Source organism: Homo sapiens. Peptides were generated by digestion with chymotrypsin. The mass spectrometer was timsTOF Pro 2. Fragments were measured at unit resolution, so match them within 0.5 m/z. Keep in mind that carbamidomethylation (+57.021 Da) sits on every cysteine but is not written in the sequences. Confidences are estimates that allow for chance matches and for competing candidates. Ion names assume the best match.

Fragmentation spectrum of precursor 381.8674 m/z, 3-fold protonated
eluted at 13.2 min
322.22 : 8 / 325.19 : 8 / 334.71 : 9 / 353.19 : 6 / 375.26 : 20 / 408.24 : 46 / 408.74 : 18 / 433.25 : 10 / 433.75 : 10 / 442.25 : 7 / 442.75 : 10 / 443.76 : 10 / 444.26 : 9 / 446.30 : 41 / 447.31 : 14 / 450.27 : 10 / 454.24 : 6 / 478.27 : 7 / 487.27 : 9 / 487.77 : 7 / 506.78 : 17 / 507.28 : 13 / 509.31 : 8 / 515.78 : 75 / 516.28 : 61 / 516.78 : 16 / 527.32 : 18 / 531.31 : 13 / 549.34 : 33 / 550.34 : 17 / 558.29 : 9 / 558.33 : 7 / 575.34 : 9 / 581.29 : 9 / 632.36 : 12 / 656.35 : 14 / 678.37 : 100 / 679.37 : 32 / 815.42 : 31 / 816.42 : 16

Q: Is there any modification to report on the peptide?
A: The answer is no.

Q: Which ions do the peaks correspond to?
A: [(322.22, "y2"), (325.19, "y8+++"), (408.24, "y6++"), (433.25, "y3-NH3"), (450.27, "y3"), (478.27, "y8-H2O++"), (487.27, "y8++"), (515.78, "y9++"), (531.31, "y4-H2O"), (549.34, "y4"), (678.37, "y5"), (679.37, "y5 isotope"), (815.42, "y6"), (816.42, "y6 isotope")]

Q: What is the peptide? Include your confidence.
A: LGSAHEVQRF 99%

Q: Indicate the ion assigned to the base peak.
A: The peak at m/z 678.37 is assigned to y5, which represents the last 5 residues (EVQRF), charge 1+.

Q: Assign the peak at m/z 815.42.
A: The signal at m/z 815.42 is annotated y6: the last 6 residues (HEVQRF), charge 1+.

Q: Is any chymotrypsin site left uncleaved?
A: Uncut after L1; total 1.